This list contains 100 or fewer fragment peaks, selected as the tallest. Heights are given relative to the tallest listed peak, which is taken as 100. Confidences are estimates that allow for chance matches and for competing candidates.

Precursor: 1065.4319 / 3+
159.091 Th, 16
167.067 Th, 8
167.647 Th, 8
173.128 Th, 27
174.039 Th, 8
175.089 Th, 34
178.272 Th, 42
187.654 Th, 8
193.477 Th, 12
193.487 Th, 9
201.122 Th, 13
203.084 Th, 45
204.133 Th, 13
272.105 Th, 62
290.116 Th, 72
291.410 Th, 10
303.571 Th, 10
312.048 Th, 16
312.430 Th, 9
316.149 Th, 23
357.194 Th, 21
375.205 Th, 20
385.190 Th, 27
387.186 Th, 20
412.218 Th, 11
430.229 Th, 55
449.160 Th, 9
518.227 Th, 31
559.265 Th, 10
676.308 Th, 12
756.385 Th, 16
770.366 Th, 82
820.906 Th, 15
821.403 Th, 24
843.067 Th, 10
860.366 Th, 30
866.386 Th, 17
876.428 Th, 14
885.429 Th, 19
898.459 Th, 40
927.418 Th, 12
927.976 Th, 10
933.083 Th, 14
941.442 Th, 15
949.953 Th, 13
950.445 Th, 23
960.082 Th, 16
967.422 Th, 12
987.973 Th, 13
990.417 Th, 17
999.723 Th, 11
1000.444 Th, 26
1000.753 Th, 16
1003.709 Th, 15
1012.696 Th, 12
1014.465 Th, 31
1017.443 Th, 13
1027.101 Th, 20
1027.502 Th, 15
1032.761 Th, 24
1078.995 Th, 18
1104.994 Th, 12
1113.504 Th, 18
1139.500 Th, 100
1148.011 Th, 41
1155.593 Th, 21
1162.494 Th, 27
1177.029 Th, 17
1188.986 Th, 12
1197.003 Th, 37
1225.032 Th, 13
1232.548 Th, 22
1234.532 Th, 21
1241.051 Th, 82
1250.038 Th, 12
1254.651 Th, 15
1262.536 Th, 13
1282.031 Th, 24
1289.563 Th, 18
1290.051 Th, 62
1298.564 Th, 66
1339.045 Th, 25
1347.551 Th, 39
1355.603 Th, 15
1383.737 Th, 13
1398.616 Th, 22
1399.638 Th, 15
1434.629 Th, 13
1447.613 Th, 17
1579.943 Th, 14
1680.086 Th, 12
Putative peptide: MASIDWS[+79.9663]S[+79.9663]EEEEEEQVKEKPNEPEGK
Estimated probability: 99%
Mods: phosphorylation on S7 and phosphorylation on S8
Formula: C127H198N32O58P2S
Calculated monoisotopic mass: 3193.2724 Da
Precursor error: +0.5 ppm
Bonds covered: 18 of 25
Order taken from the database: M1-A2, I4-D5, W6-S7, E14-Q15, P20-N21, P23-E24, G25-K26
Identified fragments: 159.09 = imm. W; 173.13 = internal-SI-CO; 175.09 = a_2; 201.12 = internal-SI; 203.08 = b_2; 204.13 = y_2; 272.11 = b_3-H2O; 290.12 = b_3; 316.15 = y_3-NH3; 385.19 = b_4-H2O; 387.19 = internal-ASID; 412.22 = y_4-H2O; 430.23 = y_4; 518.23 = b_5; 559.27 = y_5; 756.39 = y_13++; 770.37 = y_7; 820.91 = y_14++; 821.40 = y_14++ isotope; 876.43 = y_15-H2O++; 885.43 = y_15++; 898.46 = y_8; 941.44 = y_16-NH3++; 949.95 = y_16++; 950.45 = y_16++ isotope; 1014.47 = y_17++; 1027.50 = y_9; 1032.76 = prec-H3PO4+++; 1079.00 = y_18++; 1113.50 = y_19-H3PO4++; 1155.59 = y_10; 1162.49 = y_19++; 1197.00 = y_20-H3PO4++; 1254.65 = y_11; 1290.05 = y_21-H3PO4++; 1347.55 = y_22-H3PO4++; 1447.61 = y_24-H3PO4++

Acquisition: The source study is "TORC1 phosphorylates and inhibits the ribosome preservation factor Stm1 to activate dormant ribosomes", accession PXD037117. Organisms in this study: Saccharomyces cerevisiae and Homo sapiens. Data acquired on Orbitrap Fusion Lumos.